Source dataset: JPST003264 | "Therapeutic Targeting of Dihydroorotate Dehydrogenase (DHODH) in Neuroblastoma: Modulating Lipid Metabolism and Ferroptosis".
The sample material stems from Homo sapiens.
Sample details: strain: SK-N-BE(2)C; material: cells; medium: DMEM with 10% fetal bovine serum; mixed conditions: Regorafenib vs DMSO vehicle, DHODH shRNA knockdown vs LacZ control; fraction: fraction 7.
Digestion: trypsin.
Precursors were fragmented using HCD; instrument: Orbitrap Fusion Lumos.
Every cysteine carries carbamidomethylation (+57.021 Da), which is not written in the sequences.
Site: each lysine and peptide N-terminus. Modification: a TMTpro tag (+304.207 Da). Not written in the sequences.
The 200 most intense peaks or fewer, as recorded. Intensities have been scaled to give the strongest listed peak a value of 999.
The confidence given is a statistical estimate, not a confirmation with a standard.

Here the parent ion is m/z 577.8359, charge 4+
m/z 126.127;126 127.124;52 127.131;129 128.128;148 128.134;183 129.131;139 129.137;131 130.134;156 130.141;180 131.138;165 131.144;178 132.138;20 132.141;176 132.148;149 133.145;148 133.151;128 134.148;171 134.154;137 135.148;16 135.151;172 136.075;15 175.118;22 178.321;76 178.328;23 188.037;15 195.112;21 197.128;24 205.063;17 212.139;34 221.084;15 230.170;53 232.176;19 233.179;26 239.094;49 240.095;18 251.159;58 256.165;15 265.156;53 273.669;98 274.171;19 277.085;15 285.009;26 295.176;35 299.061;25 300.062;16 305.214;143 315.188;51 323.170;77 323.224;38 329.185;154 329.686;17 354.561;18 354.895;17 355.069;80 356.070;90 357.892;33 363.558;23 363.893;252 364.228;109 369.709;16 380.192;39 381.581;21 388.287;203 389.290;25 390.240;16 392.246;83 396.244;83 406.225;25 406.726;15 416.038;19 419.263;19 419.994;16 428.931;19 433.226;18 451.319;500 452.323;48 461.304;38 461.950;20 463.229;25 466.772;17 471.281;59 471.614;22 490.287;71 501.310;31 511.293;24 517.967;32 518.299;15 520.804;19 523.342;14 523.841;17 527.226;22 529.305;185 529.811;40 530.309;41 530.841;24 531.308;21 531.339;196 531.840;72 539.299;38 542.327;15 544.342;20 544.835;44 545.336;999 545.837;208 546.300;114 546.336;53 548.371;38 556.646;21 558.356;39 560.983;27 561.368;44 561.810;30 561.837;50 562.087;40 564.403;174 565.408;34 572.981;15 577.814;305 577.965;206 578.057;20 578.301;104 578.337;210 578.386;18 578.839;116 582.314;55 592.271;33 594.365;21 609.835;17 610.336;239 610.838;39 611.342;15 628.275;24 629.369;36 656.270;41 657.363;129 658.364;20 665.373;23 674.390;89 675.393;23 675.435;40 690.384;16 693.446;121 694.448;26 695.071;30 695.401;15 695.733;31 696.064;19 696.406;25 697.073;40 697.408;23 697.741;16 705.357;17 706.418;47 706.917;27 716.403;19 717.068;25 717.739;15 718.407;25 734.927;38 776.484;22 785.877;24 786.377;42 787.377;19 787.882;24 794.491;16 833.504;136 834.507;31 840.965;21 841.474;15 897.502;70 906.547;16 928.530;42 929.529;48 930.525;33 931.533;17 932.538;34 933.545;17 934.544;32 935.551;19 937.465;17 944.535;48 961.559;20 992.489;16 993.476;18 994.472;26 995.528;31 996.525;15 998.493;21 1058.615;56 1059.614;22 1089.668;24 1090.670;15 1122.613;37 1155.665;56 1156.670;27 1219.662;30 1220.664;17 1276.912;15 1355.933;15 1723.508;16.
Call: SHQKPPQGM(+15.99)EIK
ID confidence: 99%
Mods: oxidation on M9
Elemental formula: C83[13C]21H173N21[15N]6O28S
Intensity explained: 67%
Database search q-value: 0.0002
Organism: Homo sapiens
Residues whose order the peaks leave open: P6-Q7
Fragment ions: reporter ion 126.127; reporter ion 127.124; reporter ion 127.131; reporter ion 128.128; reporter ion 128.134; reporter ion 129.131; reporter ion 129.137; reporter ion 130.134; reporter ion 130.141; reporter ion 131.138; reporter ion 131.144; reporter ion 132.138; reporter ion 132.141; reporter ion 132.148; reporter ion 133.145; reporter ion 133.151; reporter ion 134.148; reporter ion 134.154; reporter ion 135.148; reporter ion 135.151; int PP 195.112; int GM(+15.99) 205.063; b2(2+) 265.156; int M(+15.99)E 277.085; whole tag 305.214; int PPQ 323.170; b3(2+) 329.185; b3(2+)+i 329.686; b4(3+) 363.893; b4(3+)+i 364.228; int PPQG 380.192; b1 392.246; b5(3+) 396.244; y1 451.319; y1+i 452.323; b7(3+) 471.281; b7(3+)+i 471.614; b8(3+) 490.287; a2 501.310; b2-18 511.293; int PPQGM(+15.99) 527.226; b2 529.305; y7-64(2+) 529.811; y7-64(2+)+i 530.309; b9(3+) 539.299; b4(2+) 545.336; b4(2+)+i 545.837; b4(2+)+2i 546.336; int QK 561.368; y7(2+) 561.810; precursor-64(4+) 561.837; precursor-64(4+)+i 562.087; y2 564.403; y2+i 565.408; y8-64(2+) 578.337; y8-64(2+)+i 578.839; b10(3+) 582.314; y8(2+) 610.336; y8(2+)+i 610.838; y8(2+)+2i 611.342; a3 629.369; int PPQGM(+15.99)E 656.270; b3 657.363; b3+i 658.364; y3-18 675.435; y3 693.446; y3+i 694.448; b7(2+) 706.418; b7(2+)+i 706.917; b8(2+) 734.927; y4-64 776.484; y5-64 833.504; y5-64+i 834.507; y5 897.502; y6-64 961.559; y7-64 1058.615; y7-64+i 1059.614; b4 1089.668; b4+i 1090.670; y7 1122.613; y8-64 1155.665; y8-64+i 1156.670; y8 1219.662; y8+i 1220.664